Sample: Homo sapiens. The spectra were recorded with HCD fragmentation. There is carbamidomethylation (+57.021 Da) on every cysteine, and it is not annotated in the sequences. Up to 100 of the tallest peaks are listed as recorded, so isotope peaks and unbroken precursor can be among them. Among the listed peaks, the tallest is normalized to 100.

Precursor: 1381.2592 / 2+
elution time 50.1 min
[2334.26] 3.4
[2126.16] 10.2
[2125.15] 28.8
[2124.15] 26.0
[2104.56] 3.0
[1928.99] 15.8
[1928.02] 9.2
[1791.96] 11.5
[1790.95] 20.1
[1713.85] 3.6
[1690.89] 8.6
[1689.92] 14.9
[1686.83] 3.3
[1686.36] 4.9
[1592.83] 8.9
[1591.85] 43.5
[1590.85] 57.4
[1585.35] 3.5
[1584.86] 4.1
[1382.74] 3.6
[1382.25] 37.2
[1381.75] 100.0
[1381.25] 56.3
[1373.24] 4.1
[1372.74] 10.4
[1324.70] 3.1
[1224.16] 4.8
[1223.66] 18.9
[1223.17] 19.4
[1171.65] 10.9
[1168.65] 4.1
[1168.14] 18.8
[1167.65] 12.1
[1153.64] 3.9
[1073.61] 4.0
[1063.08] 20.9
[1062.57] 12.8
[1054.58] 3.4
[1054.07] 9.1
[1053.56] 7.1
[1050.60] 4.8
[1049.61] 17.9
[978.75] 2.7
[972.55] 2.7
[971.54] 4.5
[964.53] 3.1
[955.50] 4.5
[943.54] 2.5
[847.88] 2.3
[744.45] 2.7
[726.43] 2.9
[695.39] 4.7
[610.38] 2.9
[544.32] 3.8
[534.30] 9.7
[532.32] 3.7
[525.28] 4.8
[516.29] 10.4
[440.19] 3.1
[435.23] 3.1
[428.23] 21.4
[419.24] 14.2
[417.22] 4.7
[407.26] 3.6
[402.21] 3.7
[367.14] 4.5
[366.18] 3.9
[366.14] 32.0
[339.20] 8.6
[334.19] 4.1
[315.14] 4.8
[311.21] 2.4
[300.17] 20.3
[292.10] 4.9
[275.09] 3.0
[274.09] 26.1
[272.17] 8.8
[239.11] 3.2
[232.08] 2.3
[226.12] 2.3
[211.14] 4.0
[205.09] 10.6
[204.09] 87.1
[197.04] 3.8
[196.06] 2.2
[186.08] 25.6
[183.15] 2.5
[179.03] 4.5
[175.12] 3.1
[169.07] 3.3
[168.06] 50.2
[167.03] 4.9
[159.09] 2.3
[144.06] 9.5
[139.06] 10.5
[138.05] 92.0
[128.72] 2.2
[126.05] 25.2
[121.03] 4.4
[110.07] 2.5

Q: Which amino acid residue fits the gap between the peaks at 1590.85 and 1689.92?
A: Between the peaks lies a gap of 99.07, matching valine (V), for which the residue mass is 99.07.

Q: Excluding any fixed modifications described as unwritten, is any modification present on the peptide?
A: No modifications to list.

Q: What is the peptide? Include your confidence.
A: LWQPIPVHTVPLSEDQLLYLPFR (99%)

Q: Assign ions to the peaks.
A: 175.12 y1; 419.24 y3; 532.32 y4; 695.39 y5; 1049.61 y8; 1590.85 y13; 1689.92 y14; 1790.95 y15; 1928.02 y16; 2124.15 y18; 1062.57 y18(2+); 2334.26 y20; 1167.65 y20(2+); 1324.70 y22(2+); 300.17 b2; 428.23 b3; 525.28 b4; 971.54 b8; 1171.65 b10; 402.21 y3-17; 1053.56 y18-18(2+); 1223.17 y21-17(2+); 1153.64 b10-18; 272.17 a2; 943.54 a8; 1372.74 parent-17(2+); 1381.25 parent(2+); 334.19 int(PVH); 339.20 int(QPI); 407.26 int(PIPV); 435.23 int(PVHT); 534.30 int(PVHTV); 544.32 int(PIPVH); 110.07 imm(H); 159.09 imm(W); 972.55 b8 isotope; 1054.07 y18-18(2+) isotope; 1054.58 y18-18(2+) 2nd isotope; 1063.08 y18(2+) isotope; 1223.66 y21-17(2+) isotope; 1224.16 y21-17(2+) 2nd isotope; 1373.24 parent-17(2+) isotope; 1381.75 parent(2+) isotope; 1382.25 parent(2+) 2nd isotope; 1382.74 parent(2+) 3rd isotope; 1591.85 y13 isotope; 1791.96 y15 isotope; 2125.15 y18 isotope; 2126.16 y18 2nd isotope